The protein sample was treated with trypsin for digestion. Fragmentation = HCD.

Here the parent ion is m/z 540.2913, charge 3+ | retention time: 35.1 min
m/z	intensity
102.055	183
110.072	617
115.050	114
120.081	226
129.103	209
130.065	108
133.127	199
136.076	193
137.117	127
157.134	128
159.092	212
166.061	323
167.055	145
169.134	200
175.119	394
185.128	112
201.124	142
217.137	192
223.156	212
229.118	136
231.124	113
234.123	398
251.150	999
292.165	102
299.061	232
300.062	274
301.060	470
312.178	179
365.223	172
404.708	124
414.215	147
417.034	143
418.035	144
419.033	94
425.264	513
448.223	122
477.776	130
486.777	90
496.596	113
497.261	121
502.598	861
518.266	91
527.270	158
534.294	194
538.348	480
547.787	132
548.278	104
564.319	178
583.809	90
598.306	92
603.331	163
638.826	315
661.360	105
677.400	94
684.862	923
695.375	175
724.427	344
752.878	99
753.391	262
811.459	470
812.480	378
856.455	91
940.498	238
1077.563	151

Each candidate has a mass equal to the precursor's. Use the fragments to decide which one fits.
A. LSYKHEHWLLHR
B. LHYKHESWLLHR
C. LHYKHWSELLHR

Option B. Looking at matched b and y ions, we get 8 for A, 15 for B and 11 for C.

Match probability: 99%
Peak identities:
y1 +R: 175.119
y2 +H: 312.178
y3 +L: 425.264
y4 +L: 538.348
y5 +W: 724.427
y6 +S: 811.459
y7 +E: 940.498
y8 +H: 1077.563
y9++ +K: 603.331
y10++ +Y: 684.862
y11++ +H: 753.391
y11+++: 502.598
b2 +LH: 251.150
b3 +Y: 414.215
b6++ +KHE: 404.708
b7++ +S: 448.223
b5-H2O: 661.360
a2: 223.156
p-H2O+++: 534.294
internal YK: 292.165
Imm-E: 102.055
Imm-H: 110.072
Imm-Y: 136.076
Imm-W: 159.092